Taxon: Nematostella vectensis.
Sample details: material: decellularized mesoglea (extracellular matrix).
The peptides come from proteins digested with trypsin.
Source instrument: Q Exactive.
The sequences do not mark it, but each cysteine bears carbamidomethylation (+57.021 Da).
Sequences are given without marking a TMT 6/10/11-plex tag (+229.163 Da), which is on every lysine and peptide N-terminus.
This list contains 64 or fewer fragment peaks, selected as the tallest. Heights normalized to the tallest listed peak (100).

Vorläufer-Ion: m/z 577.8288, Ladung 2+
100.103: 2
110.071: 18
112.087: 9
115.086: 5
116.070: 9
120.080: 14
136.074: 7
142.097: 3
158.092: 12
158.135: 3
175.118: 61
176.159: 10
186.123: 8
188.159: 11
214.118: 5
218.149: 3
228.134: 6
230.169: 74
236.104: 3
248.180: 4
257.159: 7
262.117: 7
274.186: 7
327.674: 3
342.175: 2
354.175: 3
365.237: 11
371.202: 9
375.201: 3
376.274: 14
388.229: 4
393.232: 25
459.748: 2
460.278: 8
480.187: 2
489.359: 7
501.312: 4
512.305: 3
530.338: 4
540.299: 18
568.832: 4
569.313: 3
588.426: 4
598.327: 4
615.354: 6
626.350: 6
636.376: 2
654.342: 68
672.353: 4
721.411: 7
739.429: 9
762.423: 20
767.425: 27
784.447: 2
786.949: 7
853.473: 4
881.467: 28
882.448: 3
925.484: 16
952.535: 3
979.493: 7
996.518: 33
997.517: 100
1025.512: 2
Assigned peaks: {"175.118": "y1", "274.186": "y2", "388.229": "y3", "501.312": "y4", "615.354": "y5", "762.423": "y6", "393.232": "b1", "540.299": "b2", "654.342": "b3", "767.425": "b4", "881.467": "b5", "158.092": "y1-NH3", "257.159": "y2-NH3", "371.202": "y3-NH3", "598.327": "y5-NH3", "365.237": "a1", "512.305": "a2", "626.350": "a3", "739.429": "a4", "853.473": "a5", "569.313": "prec-NH3++", "186.123": "int(NV-CO)", "214.118": "int(NV)", "228.134": "int(NI)", "262.117": "int(FN)", "342.175": "int(NIN)", "375.201": "int(FNI)", "112.087": "imm(R-NH3)", "120.080": "imm(F)", "136.074": "imm(Y)", "230.169": "whole tag"}
Potential peptides:
1) YFNINVR (confident, 99%)
Modifications: only the fixed ones; Molecular formula: C51[13C]4H84N13[15N]O13; Calculated mass: 1153.6447 Da; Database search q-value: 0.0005; Residues the ladder does not order: none